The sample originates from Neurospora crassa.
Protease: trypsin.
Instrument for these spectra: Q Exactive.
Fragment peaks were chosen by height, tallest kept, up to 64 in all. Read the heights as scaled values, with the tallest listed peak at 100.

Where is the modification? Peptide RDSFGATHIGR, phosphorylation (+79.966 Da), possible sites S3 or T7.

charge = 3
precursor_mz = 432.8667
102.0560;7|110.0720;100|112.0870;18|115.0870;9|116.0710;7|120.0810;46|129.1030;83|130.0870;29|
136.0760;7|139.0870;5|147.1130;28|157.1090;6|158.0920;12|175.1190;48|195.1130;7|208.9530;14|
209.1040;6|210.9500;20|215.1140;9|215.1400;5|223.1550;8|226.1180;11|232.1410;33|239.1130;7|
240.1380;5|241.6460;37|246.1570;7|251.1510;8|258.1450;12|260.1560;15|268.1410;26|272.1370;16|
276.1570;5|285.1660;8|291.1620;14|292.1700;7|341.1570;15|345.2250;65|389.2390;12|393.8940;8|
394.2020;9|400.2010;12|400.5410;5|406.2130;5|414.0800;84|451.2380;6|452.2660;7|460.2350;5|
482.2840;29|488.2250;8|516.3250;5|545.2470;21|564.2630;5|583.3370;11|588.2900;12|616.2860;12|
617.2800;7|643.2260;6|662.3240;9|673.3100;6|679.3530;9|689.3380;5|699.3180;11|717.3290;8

The location is S3: RDS[+79.9663]FGATHIGR. On the basis of y5^2 at 292.1700, y5 at 583.3370 and b5 at 643.2260, the site that fits is S3, not T7.

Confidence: near certain
Peak annotations: 110.0720: imm H | 345.2250: y3 | 175.1190: y1 | 120.0810: imm F | 241.6460: y4^2 | 232.1410: y2 | 482.2840: y4 | 545.2470: b5-98 | 112.0870: imm R-17 | 272.1370: b2 | 341.1570: b3-98 | 616.2860: b6-98 | 158.0920: y1-17 | 583.3370: y5 | 215.1140: y2-17 | 223.1550: int(HI-28) | 251.1510: int(HI) | 488.2250: b4-98 | 717.3290: b7-98 | 292.1700: y5^2 | 239.1130: int(TH) | 643.2260: b5 | 157.1090: y1-18